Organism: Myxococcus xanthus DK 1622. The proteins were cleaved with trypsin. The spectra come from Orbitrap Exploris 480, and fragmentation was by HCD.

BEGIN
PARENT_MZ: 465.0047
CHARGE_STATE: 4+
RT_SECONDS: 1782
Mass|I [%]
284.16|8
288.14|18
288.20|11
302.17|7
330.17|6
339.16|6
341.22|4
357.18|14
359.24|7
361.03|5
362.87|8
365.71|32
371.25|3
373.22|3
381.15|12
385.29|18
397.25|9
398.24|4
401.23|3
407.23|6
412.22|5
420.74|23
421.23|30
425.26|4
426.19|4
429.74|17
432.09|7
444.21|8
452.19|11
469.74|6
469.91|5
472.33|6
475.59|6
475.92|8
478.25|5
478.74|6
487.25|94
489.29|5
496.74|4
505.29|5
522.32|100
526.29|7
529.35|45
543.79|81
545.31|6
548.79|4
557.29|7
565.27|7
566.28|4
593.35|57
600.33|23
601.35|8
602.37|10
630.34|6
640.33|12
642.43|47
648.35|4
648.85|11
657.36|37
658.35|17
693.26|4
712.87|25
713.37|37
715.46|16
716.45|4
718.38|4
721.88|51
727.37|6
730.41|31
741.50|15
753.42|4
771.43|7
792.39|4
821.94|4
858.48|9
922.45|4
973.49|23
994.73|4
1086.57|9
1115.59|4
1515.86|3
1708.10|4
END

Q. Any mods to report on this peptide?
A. None to report.

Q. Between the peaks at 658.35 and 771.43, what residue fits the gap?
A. Subtraction gives 113.08, which matches the residue mass of leucine or isoleucine (L/I) (113.08).

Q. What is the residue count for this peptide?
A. Peptide length = 16 residues.

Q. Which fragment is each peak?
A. y(2) (288.20), y(3) (425.26), y(4) (522.32), y(5) (593.35), y(6) (730.41), y(6) 2+ (365.71), y(7) (858.48), y(7) 2+ (429.74), y(8) (973.49), y(8) 2+ (487.25), y(9) (1086.57), y(9) 2+ (543.79), y(9) 3+ (362.87), y(10) 2+ (600.33), y(11) 2+ (657.36), y(12) 2+ (721.88), y(14) 2+ (821.94), b(3) (302.17), b(6) (658.35), b(7) (771.43), y(4)-NH3 (505.29), y(7)-NH3 2+ (421.23), y(8)-H2O 2+ (478.25), y(8)-NH3 2+ (478.74), y(11)-H2O 2+ (648.35), y(11)-NH3 2+ (648.85), y(12)-H2O 2+ (712.87), y(12)-NH3 2+ (713.37), b(3)-H2O (284.16), b(4)-H2O (397.25), b(5)-H2O (526.29), b(6)-H2O (640.33), b(7)-H2O (753.42), int SLE (330.17), int LEN-H2O (339.16), int NLI (341.22), int LEN (357.18), int DQH (381.15), int SLEN (444.21), int DQHA (452.19)

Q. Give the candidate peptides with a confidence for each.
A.
#1 TLSLENLIDQHAPHIR (high, 99%)

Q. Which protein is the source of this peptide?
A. SpoVR-like protein (MXAN_5828, Q1D058), residues 156 to 171.